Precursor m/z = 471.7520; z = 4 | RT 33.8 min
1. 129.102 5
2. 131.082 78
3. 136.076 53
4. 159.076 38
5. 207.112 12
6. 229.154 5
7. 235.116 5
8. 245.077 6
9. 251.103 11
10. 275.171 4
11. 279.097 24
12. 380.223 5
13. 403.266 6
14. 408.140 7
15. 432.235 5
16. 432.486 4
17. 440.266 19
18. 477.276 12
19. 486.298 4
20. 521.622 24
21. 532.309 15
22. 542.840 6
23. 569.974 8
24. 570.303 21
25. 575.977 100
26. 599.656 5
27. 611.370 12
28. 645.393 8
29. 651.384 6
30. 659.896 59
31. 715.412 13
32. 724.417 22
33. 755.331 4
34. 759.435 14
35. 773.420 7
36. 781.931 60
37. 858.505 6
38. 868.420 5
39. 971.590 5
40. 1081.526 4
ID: SAYDEPHLLVNIEKQK (prob. 99%)
Formula: C84H134N22O27; Mass error: +0.0 ppm; Explained intensity: 89%; Bonds covered: 14 of 15; Observed mass: 1882.979 Da; Order taken from the database: Q15-K16
Annotation: y2 275.17, y3 403.27, y4 532.31, y5 645.39, y6 759.44, y6(2+) 380.22, y7 858.51, y8 971.59, y8(2+) 486.30, y9(2+) 542.84, y10(2+) 611.37, y11(2+) 659.90, y11(3+) 440.27, y12(2+) 724.42, y13(2+) 781.93, y13(3+) 521.62, y14(3+) 575.98, y14(4+) 432.24, y15(3+) 599.66, b2 159.08, y1-H2O 129.10, y11-NH3(2+) 651.38, y12-H2O(2+) 715.41, y13-NH3(2+) 773.42, a2 131.08, int DE 245.08, int YD-CO 251.10, int YD 279.10, int YDE 408.14, immonium Y 136.08, y14(4+) M+1 432.49

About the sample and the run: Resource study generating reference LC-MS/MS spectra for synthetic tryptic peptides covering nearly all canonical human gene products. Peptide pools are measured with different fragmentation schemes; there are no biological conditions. Recorded for this sample: run type: standard. The spectra were recorded with HCD fragmentation. Sample: chemically synthesised peptides.